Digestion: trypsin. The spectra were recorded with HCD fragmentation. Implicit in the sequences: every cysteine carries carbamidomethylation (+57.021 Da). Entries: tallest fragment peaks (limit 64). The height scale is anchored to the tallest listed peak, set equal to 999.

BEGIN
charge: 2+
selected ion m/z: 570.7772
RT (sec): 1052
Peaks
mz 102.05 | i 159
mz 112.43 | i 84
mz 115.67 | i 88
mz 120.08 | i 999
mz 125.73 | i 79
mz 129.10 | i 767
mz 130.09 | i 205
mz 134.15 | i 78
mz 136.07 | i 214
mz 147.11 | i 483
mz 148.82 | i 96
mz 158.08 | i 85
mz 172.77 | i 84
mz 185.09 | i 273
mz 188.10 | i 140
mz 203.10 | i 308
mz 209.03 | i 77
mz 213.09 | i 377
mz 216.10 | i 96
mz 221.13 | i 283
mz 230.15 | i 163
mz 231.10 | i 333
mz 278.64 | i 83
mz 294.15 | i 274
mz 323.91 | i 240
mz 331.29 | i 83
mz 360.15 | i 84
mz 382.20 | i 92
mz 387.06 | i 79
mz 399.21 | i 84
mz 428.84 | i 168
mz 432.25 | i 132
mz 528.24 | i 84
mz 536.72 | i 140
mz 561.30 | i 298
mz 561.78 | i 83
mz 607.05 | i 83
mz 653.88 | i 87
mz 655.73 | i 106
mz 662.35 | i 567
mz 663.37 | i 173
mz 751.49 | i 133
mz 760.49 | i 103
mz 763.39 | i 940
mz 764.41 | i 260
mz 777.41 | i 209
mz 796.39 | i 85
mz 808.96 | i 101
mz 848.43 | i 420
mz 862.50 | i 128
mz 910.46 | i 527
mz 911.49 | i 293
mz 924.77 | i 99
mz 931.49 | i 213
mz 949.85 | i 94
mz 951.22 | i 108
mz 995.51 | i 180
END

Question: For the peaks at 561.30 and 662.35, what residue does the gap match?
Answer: A gap of 101.05 fits threonine (T), residue mass 101.05.

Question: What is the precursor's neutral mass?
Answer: 1139.540 Da, the result of (m/z minus 1.00728) times 2.

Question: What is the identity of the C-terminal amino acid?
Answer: That is lysine (K).

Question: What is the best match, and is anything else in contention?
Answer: ETFTTEERK - 0.99

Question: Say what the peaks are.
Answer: 120.08 = immonium F | 763.39 = y6 | 129.10 = y1-H2O | 662.35 = y5 | 910.46 = y7 | 147.11 = y1 | 213.09 = b2-H2O | 231.10 = b2 | 203.10 = a2 | 561.30 = y4 | 130.09 = y1-NH3 | 102.05 = a1 | 432.25 = y3 | 382.20 = y6(2+) | 360.15 = b3-H2O | 561.78 = prec-H2O(2+)

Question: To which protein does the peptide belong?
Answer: 2-oxoadipate dehydrogenase complex component E1 (DHTKD1, Q96HY7), residues 156 to 164.